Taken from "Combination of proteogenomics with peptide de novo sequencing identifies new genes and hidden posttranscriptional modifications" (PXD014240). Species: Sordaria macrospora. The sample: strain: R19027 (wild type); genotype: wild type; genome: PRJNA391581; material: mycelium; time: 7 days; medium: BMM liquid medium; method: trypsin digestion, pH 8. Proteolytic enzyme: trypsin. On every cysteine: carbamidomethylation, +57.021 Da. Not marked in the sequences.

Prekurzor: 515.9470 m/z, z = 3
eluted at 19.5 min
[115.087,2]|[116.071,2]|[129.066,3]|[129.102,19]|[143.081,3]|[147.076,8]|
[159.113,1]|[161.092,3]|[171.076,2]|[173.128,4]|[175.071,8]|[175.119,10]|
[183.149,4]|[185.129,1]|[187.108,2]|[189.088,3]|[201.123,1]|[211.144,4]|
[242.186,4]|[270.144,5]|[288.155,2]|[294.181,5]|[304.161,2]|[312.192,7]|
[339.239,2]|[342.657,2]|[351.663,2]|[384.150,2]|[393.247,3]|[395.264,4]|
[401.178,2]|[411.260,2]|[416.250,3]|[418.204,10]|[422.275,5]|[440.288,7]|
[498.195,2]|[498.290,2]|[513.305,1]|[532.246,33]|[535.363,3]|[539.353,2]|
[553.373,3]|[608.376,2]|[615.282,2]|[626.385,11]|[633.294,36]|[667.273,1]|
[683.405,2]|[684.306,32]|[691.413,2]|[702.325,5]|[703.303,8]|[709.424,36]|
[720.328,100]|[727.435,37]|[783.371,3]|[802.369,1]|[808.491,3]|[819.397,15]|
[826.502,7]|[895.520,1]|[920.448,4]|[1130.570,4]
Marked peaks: y1 +R 175.119, y2 +E 304.161, y3 +N 418.204, y4 +N 532.246, y5 +T 633.294, y6 +S 720.328, y7 +V 819.397, y8 +T 920.448, y10 +PL 1130.570, b2 +SS 175.071, b3 +L 288.155, b4 +K 416.250, b5 +P 513.305, b6 +L 626.385, b7 +T 727.435, b8 +V 826.502, y3-17 401.178, y5-18 615.282, y6-17 703.303, y6-18^2 351.663, y7-17 802.369, b3-18 270.144, b6-18 608.376, b7-18 709.424, b8-18 808.491, b9-18 895.520, a2 147.076, VS-28 internal 159.113, ST-28 internal 161.092, ST-18 internal 171.076, SL-28 internal 173.128, PL-28 internal 183.149, VS internal 187.108, ST internal 189.088, SL internal 201.123, PL internal 211.144, LK internal 242.186, PLT-18 internal 294.181, PLT internal 312.192, LKP internal 339.239, PLTV internal 411.260, KPLT internal 440.288, PLTVS internal 498.290
Suggested sequence: SSLKPLTVSTNNER [99%]
Formula: C64H112N20O24 | Precursor error: +2.2 ppm | Neutral mass: 1544.819 Da